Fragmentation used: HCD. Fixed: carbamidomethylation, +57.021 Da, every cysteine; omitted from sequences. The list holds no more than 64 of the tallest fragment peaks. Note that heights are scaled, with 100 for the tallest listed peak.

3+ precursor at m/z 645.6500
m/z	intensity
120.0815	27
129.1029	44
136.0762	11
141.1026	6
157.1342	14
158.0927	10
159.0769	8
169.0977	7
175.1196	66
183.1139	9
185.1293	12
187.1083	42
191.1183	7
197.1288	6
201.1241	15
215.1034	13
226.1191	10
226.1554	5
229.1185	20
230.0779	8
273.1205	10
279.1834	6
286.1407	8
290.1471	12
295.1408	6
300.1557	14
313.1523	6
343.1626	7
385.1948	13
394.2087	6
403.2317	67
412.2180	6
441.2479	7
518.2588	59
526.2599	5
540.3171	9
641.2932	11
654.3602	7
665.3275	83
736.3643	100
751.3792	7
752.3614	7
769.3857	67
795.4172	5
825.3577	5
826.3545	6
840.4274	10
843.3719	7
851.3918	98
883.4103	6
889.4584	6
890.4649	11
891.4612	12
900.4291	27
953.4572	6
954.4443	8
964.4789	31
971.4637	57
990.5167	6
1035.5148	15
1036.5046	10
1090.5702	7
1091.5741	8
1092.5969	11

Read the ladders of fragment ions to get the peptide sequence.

In neutral form, the 3+ precursor at m/z 645.6500 has a mass of 1933.928 Da.

The y ladder begins at 19.018 (water plus a proton) and is read from the C-terminus:
y1 175.1196: +156.1018 = R
y2 290.1471: +115.0275 = D
y3 403.2317: +113.0846 = L/I
y4 518.2588: +115.0271 = D
y5 665.3275: +147.0687 = F
y6 736.3643: +71.0368 = A
y7 851.3918: +115.0275 = D
y8 964.4789: +113.0871 = L/I
y9 1035.5148: +71.0359 = A
Between the last y ion and the whole peptide (MH+): 899.42 = an unresolved gap

b ladder, starting at 1.007 for a proton, read from the N-terminus:
b2 226.1554: +225.1481 = a gap, perhaps K + P
b 441.2479: +215.0925 = a gap, perhaps N + T, or Q + S
b 540.3171: +99.0692 = V
b 654.3602: +114.0431 = N
b 769.3857: +115.0255 = D
b 900.4291: +131.0434 = M
b 971.4637: +71.0346 = A

Sequence with mass gaps: [gap 225.1481][gap 215.0925]VNDMALDAFDLDR. Read L as L or I.

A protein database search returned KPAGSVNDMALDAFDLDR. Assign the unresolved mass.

The gap of 225.1481 is KP, calculated 225.148.
The gap of 215.0925 is AGS, calculated 215.091.
The peptide's calculated mass is 1933.920 Da.

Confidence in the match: very strong
Annotation: 120.0815: Imm-F, 157.1342: int. AL-28, 158.0927: y1-17, 169.0977: b4-17^2+, 175.1196: y1, 185.1293: int. AL, 187.1083: int. SV, 201.1241: int. LD-28, 226.1191: int. PAG, 226.1554: b2, 229.1185: int. LD, 230.0779: int. ND, 273.1205: y2-17, 279.1834: b3-18, 290.1471: y2, 300.1557: int. ALD, 313.1523: int. PAGS, 385.1948: b8^2+, 403.2317: y3, 412.2180: int. PAGSV, 441.2479: b5, 518.2588: y4, 526.2599: int. PAGSVN, 540.3171: b6, 641.2932: y11^2+, 654.3602: b7, 665.3275: y5, 736.3643: y6, 751.3792: b8-18, 752.3614: b8-17, 769.3857: b8, 851.3918: y7, 900.4291: b9, 953.4572: b10-18, 954.4443: b10-17, 964.4789: y8, 971.4637: b10, 1035.5148: y9